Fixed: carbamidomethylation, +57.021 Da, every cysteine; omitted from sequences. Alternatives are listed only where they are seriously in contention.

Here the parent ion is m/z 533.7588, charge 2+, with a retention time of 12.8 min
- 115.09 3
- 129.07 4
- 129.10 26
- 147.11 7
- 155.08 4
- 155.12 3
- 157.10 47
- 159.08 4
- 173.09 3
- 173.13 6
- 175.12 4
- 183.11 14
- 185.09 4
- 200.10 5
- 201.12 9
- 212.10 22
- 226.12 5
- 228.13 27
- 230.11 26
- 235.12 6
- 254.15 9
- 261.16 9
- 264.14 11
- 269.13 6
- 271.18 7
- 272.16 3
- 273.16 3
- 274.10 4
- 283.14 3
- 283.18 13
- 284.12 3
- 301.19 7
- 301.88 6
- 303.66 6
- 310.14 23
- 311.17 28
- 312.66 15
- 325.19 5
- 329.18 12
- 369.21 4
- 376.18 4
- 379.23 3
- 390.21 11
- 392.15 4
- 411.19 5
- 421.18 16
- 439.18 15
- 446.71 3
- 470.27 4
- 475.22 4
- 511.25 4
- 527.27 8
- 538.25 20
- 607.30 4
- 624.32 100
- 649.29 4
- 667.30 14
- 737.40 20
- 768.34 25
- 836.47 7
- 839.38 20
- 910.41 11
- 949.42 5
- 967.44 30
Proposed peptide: VGAATEVEM(diox)K [probable]
Modified residues: dioxidation on M9 | Molecular formula: C43H75N11O18S | Mass error: +1.7 ppm | Matched intensity: 44% | Neutral mass: 1065.503 Da
Marked peaks: 147.11 = y1 +K; 310.14 = y2 +M(diox); 439.18 = y3 +E; 538.25 = y4 +V; 667.30 = y5 +E; 768.34 = y6 +T; 839.38 = y7 +A; 910.41 = y8 +A; 967.44 = y9 +G; 157.10 = b2 +VG; 228.13 = b3 +A; 421.18 = y3-H2O; 649.29 = y5-H2O; 411.19 = y7-H2O^2; 446.71 = y8-H2O^2; 949.42 = y9-H2O; 475.22 = y9-H2O^2; 511.25 = b6-H2O; 129.10 = a2; 129.07 = internal-GA; 155.08 = internal-AT-H2O; 173.09 = internal-AT; 200.10 = internal-GAA; 392.15 = internal-VEM(diox)

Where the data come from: Peptides were generated by digestion with trypsin. MS2 spectra: HCD, acquired on Q Exactive.